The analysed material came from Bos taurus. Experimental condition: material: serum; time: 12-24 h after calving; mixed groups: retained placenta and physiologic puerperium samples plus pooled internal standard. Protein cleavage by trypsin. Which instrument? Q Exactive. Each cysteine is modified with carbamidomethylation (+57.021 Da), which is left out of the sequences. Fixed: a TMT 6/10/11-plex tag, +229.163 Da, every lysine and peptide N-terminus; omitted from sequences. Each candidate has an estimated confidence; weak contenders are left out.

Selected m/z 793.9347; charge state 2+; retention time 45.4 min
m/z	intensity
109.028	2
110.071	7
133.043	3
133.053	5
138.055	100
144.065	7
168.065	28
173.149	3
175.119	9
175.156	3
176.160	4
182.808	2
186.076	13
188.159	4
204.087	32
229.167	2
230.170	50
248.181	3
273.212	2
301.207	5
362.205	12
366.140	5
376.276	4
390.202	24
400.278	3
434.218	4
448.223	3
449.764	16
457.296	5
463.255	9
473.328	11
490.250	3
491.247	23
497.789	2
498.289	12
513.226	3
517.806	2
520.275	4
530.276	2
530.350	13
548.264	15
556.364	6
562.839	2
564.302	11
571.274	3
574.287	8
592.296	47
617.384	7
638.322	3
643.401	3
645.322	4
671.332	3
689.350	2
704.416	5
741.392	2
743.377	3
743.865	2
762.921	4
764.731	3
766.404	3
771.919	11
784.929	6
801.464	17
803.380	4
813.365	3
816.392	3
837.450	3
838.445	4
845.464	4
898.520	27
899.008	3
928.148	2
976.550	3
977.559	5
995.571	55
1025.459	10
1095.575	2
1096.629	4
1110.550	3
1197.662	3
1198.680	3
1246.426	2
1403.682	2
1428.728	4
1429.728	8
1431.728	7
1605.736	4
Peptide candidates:
1. CTTPPPSSGPK 99%
Modified residues: only the fixed ones; Formula: C63[13C]8H117N15[15N]2O21S; Monoisotopic mass: 1585.8540 Da; Share of listed intensity explained: 48%; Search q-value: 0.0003; From protein: Plasminogen (PLG, P06868); Residues: 269-279; Measured neutral mass: 1585.855 Da
Assignments: 376.276 [y(1)] | 473.328 [y(2)] | 530.350 [y(3)] | 617.384 [y(4)] | 704.416 [y(5)] | 801.464 [y(6)] | 898.520 [y(7)] | 449.764 [y(7)(2+)] | 995.571 [y(8)] | 498.289 [y(8)(2+)] | 1096.629 [y(9)] | 1197.662 [y(10)] | 390.202 [b(1)] | 491.247 [b(2)] | 592.296 [b(3)] | 689.350 [b(4)] | 977.559 [y(8)-H2O] | 574.287 [b(3)-H2O] | 671.332 [b(4)-H2O] | 362.205 [a(1)] | 463.255 [a(2)] | 564.302 [a(3)] | 784.929 [parent-H2O(2+)] | 133.043 [imm C(cam)] | 230.170 [tag ion]